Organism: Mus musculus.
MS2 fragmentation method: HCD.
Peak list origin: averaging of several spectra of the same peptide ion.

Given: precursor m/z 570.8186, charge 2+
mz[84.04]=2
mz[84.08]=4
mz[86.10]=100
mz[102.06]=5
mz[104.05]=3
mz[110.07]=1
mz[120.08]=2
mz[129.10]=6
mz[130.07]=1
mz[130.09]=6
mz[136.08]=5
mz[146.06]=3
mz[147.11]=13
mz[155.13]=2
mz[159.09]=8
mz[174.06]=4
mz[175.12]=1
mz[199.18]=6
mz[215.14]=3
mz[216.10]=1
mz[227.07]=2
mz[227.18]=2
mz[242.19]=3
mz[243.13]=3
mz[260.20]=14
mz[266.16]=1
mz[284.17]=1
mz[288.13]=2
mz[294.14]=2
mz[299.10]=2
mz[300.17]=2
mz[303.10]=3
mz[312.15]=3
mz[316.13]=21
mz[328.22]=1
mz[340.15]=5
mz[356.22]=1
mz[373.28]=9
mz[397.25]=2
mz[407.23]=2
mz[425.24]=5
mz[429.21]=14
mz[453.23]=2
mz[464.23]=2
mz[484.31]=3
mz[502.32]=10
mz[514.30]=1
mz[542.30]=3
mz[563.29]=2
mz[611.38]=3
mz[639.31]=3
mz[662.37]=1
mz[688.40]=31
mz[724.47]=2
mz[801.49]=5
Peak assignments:
147.11  y1
260.20  y2
373.28  y3
502.32  y4
688.40  y5
801.49  y6
227.07  b2
340.15  b3
453.23  b4
639.31  b5
129.10  y1-H2O
130.09  y1-NH3
242.19  y2-H2O
484.31  y4-H2O
84.04  a1
312.15  a3
425.24  a4
199.18  int. LI-CO
215.14  int. EI-CO
227.18  int. LI
243.13  int. EI
288.13  int. WE-CO
300.17  int. IW
316.13  int. WE
356.22  int. EIL
429.21  int. IWE
542.30  int. LIWE
84.08  K-NH3 immonium
86.10  L/I immonium
102.06  E immonium
159.09  W immonium
Candidate sequences: {"E[-18.0106]DLIWEILK": "high"}
Formula: C55H85N11O15 | Calculated mass: 1139.6227 Da | Intensity explained: 86% | Organism: Mus musculus